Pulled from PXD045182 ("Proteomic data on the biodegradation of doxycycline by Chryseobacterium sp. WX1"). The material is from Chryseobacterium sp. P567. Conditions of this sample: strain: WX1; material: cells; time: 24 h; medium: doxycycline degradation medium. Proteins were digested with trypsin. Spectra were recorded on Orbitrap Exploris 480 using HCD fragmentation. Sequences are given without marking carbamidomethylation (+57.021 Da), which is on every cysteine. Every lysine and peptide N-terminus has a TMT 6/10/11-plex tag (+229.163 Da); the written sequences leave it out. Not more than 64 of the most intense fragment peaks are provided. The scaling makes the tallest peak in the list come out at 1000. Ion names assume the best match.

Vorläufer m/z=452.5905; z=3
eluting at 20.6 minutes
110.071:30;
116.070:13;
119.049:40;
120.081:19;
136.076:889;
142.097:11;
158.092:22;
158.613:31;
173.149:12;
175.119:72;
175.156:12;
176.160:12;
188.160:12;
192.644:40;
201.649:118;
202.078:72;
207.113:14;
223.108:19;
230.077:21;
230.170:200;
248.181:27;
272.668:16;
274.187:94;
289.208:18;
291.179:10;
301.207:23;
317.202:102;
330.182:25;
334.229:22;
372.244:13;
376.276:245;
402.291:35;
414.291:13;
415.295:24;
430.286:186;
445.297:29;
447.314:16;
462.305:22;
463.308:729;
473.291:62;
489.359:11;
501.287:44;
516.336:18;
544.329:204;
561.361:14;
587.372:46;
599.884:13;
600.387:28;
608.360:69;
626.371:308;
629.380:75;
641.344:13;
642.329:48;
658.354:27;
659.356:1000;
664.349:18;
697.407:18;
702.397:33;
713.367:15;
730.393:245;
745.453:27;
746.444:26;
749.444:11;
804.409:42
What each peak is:
136.076  imm Y
230.077  int ND
230.170  whole tag
289.208  a1
317.202  b1
376.276  y1
402.291  a2
430.286  b2
445.297  y2-18
463.308  y2
516.336  a3
544.329  b3
608.360  y3-18
626.371  y3
641.344  b4-18
642.329  b4-17
659.356  b4
697.407  y4
702.397  a5
713.367  b5-17
730.393  b5
Top candidate: SINDAYSK [very high, 99%]
Bond coverage: 7 of 7; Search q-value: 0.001